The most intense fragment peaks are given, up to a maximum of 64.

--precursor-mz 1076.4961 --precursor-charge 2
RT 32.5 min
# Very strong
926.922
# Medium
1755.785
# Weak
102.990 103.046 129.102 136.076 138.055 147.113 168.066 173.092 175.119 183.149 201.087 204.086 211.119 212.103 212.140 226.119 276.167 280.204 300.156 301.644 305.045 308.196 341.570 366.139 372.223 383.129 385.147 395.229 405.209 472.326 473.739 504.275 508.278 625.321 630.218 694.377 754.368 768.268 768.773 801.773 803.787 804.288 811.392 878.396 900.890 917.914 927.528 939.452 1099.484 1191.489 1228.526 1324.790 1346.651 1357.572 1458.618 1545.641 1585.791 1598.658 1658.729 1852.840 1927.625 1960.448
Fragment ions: y1 at 175.119; y2 at 276.167; y3 at 405.209; y4 at 504.275; y6 at 754.368; y7 at 811.392; y8 at 939.452; y9 at 1099.484; y10 at 1228.526; y11 at 1357.572; y12 at 1458.618; y13 at 1545.641; y14 at 1658.729; y15 at 1755.785; y15^2+ at 878.396; y16 at 1852.840; y16^2+ at 926.922; b2 at 201.087; b3 at 300.156; b7 at 694.377; y16-H2O^2+ at 917.914; a2 at 173.092; PPI internal at 308.196; PPIS internal at 395.229; PPISTE internal at 625.321; Y immonium at 136.076
Candidates:
1. AEVPPISTEEC[Carbamidomethyl]QGSYVETR [near certain, 99%]
Modified residues: carbamidomethylation on C11
Matched intensity: 68%
Backbone bonds with an ion: 16 of 18
Protein: Plasma kallikrein B1 isoform X1 (klkb1.L, A0A8J1M5A3)
Location: 540-558
Order not shown by the fragments: A1-E2, S14-Y15

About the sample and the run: Sampled organism(s): Xenopus laevis. Protease used: trypsin. Mass spectrometer Q Exactive HF-X, fragmentation HCD.